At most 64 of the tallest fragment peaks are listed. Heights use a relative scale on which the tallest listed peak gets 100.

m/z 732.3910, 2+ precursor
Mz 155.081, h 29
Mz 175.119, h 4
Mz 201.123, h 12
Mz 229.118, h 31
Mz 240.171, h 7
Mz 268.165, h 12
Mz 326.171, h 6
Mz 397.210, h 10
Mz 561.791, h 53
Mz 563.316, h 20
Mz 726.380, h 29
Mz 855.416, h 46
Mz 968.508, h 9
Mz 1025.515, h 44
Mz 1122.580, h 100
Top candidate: IDIPGIEYSITSR
P(correct): 0.99
Alternative assignments: n/a
Modified residues: none
Elemental formula: C65H106N16O22
Cleavages seen: 8 of 12
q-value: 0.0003
Fragment matches:
- PG internal, 155.081
- y1, 175.119
- a2, 201.123
- b2, 229.118
- IPG internal, 268.165
- DIP internal, 326.171
- PGIE internal, 397.210
- y10^2, 561.791
- y5, 563.316
- y6, 726.380
- y7, 855.416
- y8, 968.508
- y9, 1025.515
- y10, 1122.580

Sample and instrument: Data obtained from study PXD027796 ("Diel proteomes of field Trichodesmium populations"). Sample conditions: organism: Trichodesmium; material: colonies of mixed morphology; setting: open ocean surface, subtropical Atlantic; extract: SDS protein extract, tryptic digest. The peptides result from digestion with trypsin. Measurements were performed with Q Exactive HF as the instrument.